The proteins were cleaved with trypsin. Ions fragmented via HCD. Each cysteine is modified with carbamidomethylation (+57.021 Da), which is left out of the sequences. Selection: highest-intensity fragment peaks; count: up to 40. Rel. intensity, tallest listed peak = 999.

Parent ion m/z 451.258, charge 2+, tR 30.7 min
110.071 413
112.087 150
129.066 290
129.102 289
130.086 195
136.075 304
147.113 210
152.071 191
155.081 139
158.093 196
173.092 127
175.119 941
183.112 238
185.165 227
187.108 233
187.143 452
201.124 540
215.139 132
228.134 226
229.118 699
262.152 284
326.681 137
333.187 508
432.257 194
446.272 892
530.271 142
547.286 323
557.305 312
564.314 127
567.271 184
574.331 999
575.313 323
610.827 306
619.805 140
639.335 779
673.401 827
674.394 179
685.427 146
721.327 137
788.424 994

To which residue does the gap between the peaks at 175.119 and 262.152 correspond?
Gap 87.033: serine (S), residue mass 87.032.

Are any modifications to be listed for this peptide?
No, nothing to report.

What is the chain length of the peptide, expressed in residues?
8 residues in total.

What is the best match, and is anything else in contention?
LDVQLASR
Confidence: confident

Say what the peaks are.
112.087 R-NH3 immonium, 158.093 y1-NH3, 175.119 y1, 201.124 a2, 228.134 internal VQ, 229.118 b2, 262.152 y2, 333.187 y3, 446.272 y4, 557.305 y5-NH3, 574.331 y5, 673.401 y6, 788.424 y7

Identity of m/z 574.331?
You are looking at y5 at m/z 574.331, which corresponds to the last 5 residues (QLASR), charge 1+.

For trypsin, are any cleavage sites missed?
Missed cleavages: none.